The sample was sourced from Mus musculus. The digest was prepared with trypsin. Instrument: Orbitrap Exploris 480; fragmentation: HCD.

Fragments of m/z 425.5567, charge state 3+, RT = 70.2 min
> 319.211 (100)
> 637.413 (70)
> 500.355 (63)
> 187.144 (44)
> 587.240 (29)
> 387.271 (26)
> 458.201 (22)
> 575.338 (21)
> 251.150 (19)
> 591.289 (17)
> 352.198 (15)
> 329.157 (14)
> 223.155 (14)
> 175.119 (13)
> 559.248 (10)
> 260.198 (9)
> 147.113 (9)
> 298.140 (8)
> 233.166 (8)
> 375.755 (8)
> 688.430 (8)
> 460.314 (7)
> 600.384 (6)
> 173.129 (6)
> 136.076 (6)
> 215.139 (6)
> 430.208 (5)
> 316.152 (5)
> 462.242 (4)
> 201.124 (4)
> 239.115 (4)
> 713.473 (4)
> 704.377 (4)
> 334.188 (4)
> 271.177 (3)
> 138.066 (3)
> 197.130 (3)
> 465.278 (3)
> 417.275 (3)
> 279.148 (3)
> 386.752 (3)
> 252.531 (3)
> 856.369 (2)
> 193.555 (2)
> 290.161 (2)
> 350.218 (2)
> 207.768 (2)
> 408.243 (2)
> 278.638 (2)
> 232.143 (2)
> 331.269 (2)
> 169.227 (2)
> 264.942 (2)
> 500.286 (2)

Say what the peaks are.
- y1, 147.113
- y2, 260.198
- y3^2, 187.144
- y4, 460.314
- y5, 575.338
- y6, 688.430
- b3, 329.157
- b4, 458.201
- b5, 587.240
- a4, 430.208
- a5, 559.248
- internal LDS-18, 298.140
- internal LDS, 316.152

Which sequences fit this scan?
RGDEELDSLIK (0.99)

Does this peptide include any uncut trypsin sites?
1: after R1.

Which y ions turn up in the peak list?
y1, y2, y3, y4, y5 and y6.

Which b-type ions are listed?
b3, b4 and b5.

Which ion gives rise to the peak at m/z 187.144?
m/z 187.144 is identified as y3^2, representing the last 3 residues (LIK), charge 2+.